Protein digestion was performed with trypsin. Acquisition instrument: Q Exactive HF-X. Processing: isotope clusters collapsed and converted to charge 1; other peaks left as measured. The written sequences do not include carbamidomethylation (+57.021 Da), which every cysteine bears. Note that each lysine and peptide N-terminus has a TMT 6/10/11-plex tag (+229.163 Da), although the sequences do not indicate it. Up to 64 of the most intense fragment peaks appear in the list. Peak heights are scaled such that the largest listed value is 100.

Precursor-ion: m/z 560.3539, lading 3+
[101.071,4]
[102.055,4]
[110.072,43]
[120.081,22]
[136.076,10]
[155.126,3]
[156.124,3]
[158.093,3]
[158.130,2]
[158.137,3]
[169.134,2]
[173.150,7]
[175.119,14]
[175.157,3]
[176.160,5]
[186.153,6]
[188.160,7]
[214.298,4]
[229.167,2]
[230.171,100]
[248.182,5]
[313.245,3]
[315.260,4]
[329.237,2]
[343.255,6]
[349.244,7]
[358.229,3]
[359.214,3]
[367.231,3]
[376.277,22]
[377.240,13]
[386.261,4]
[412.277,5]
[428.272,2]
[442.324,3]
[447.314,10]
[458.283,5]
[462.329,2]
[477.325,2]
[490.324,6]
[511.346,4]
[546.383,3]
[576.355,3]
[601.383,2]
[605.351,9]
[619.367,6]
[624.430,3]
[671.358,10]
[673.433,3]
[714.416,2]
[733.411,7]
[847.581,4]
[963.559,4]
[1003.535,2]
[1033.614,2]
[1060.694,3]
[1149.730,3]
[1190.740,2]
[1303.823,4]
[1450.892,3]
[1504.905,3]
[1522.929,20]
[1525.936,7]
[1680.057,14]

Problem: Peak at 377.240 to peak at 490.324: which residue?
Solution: gap=113.084; residue=leucine or isoleucine (L/I); residue mass=113.084

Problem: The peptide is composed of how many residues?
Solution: It has 8 residues.

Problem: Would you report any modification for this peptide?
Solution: No, none to report.

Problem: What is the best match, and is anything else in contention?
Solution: FLENVNKK, probability 0.99

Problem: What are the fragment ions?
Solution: 102.055 -> imm. E; 120.081 -> imm. F; 230.171 -> tag ion; 349.244 -> a1; 376.277 -> y1; 377.240 -> b1; 462.329 -> a2; 490.324 -> b2; 619.367 -> b3; 733.411 -> b4; 847.581 -> y3; 1060.694 -> y5

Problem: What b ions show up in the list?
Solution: b1, b2, b3 and b4.

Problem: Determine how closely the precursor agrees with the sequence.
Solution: That is an error of +0.7 ppm, since the calculated m/z is 560.3535.

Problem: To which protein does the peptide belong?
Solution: Proline-rich protein 12 (PRR12, Q9ULL5), residues 1649 to 1656.